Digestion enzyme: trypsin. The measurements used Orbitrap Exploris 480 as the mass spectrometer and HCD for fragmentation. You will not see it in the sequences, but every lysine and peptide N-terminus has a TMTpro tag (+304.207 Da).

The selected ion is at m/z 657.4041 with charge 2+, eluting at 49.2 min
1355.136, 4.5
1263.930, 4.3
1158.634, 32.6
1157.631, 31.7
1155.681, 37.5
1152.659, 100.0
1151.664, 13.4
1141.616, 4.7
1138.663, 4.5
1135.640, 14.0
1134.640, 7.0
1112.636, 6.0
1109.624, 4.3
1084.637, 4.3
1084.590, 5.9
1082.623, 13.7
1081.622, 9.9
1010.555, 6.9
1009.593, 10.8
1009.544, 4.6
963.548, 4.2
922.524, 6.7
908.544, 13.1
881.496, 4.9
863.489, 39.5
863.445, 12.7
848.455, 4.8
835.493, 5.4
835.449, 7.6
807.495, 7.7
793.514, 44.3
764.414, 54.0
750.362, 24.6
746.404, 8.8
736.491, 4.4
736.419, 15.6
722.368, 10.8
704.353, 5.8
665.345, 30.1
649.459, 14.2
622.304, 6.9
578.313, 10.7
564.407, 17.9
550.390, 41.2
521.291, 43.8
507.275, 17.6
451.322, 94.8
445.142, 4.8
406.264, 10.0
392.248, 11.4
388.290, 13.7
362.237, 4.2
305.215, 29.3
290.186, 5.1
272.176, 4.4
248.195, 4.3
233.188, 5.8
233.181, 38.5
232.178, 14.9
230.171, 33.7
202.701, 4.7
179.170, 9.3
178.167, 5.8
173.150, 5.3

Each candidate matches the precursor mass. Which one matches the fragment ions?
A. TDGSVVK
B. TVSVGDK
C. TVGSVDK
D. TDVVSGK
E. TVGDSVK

A (TDGSVVK).

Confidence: near certain
What each peak is: cleaved tag = 305.215, b1 = 406.264, y1 = 451.322, b2 = 521.291, y2 = 550.390, b3 = 578.313, y3 = 649.459, b4 = 665.345, a5 = 736.419, y4 = 736.491, b5-H2O = 746.404, b5 = 764.414, y5 = 793.514, a6 = 835.493, b6 = 863.489, y6 = 908.544